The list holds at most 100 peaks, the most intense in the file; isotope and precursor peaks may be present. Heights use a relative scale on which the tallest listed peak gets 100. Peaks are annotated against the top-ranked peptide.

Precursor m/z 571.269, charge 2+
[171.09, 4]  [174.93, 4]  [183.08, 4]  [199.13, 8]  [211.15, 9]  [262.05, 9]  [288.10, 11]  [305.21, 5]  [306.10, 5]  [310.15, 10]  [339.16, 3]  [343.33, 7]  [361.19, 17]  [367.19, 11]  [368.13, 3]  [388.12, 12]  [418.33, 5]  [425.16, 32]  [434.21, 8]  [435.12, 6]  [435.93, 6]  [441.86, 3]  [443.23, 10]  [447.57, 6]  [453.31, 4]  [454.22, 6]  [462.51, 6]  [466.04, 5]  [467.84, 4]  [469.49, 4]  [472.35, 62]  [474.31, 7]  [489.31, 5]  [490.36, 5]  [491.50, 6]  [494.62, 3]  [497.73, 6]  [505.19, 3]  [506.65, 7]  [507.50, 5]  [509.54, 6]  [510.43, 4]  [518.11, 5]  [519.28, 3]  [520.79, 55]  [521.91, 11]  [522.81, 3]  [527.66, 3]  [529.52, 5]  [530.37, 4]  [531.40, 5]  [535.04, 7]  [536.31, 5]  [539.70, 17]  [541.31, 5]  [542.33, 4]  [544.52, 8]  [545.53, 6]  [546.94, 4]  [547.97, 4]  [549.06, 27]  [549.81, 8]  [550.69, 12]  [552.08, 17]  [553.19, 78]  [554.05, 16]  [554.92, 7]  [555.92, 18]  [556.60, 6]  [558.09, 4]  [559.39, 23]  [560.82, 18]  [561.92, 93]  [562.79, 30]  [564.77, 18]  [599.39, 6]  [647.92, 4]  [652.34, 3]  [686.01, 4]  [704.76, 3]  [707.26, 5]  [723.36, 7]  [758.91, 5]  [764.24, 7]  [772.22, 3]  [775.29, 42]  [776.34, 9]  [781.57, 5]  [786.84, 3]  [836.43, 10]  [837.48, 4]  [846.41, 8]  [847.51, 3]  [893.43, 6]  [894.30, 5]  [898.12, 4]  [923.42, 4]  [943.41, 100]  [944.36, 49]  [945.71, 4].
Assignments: 306.10 = y(2) +MR, 775.29 = y(6), 388.12 = y(6)^2+, 846.41 = y(7) +A, 943.41 = y(8) +P, 472.35 = y(8)^2+, 520.79 = y(9)^2+ +P, 199.13 = b(2) +TP, 367.19 = b(4) +PA, 707.26 = b(7) +PQD, 836.43 = b(8) +E, 288.10 = y(2)-H2O, 171.09 = a(2), 339.16 = a(4), 561.92 = parent-H2O^2+, 368.13 = b(4) isotope, 776.34 = y(6) isotope, 837.48 = b(8) isotope, 847.51 = y(7) isotope, 944.36 = y(8) isotope
Peptide: TPPAPQDEMR
Estimated confidence: almost certain
Modified residues: none | Monoisotopic mass: 1140.5234 Da | Bonds covered: 6 of 9 | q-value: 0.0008 | Precursor neutral mass: 1140.523 Da

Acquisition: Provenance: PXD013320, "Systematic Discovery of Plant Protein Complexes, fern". The sample is from Ceratopteris richardii. Sample details: run type: fraction series; material: frond extract; extract: native extract, size exclusion chromatography. The sample was digested using trypsin. The instrument was Orbitrap Fusion. Expect fragment mass errors of up to 0.5 m/z.